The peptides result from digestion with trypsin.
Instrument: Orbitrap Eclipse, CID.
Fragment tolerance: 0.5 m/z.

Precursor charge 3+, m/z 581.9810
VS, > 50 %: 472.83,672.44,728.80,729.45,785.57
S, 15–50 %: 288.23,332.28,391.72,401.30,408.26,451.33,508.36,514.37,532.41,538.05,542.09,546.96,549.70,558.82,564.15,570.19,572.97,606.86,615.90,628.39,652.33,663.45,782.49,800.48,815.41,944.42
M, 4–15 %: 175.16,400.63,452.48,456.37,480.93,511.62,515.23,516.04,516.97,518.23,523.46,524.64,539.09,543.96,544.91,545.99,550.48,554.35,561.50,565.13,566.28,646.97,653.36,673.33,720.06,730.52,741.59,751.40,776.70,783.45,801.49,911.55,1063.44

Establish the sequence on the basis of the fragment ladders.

Precursor: m/z 581.9810; charge: 3+; neutral mass: 1742.921 Da.

We read the y series from the C-terminus, starting from water plus a proton (19.018):
y1 175.16: +156.14 = R
y2 288.23: +113.07 = L/I
y3 401.30: +113.07 = L/I
y4 514.37: +113.07 = L/I
y5 628.39: +114.02 = N
y6 729.45: +101.06 = T
y7 800.48: +71.03 = A
From the last y ion to the intact peptide (MH+): 943.45 = a gap, left open

The b series is read from the N-terminus and starts from a proton (1.007):
b 652.33: +651.32 = a gap, left open
b 815.41: +163.08 = Y
b 944.42: +129.01 = E

That gives [gap 651.32]YEATNLLLR; these steps do not settle the rest. Leu and Ile weigh the same, so both are written L.

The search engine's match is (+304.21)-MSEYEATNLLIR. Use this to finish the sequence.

651.32: (+304.21)-MSE, 651.322 by calculation
Calculated mass 1742.920 Da; observed 1742.921 Da.

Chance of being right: 0.99
Fragment assignments: 175.16 is y1, 288.23 is y2, 401.30 is y3, 514.37 is y4, 628.39 is y5, 729.45 is y6, 800.48 is y7, 400.63 is y7^2+, 546.96 is y9^2+, 652.33 is b3, 815.41 is b4, 944.42 is b5, 472.83 is b5^2+, 508.36 is b6^2+, 558.82 is b7^2+, 615.90 is b8^2+, 672.44 is b9^2+, 728.80 is b10^2+, 785.57 is b11^2+, 782.49 is y7-H2O, 911.55 is y8-H2O, 456.37 is y8-H2O^2+, 606.86 is b8-H2O^2+, 663.45 is b9-H2O^2+, 720.06 is b10-H2O^2+, 408.26 is a1, 653.36 is b3 isotope, 730.52 is y6 isotope, 783.45 is y7-H2O isotope, 801.49 is y7 isotope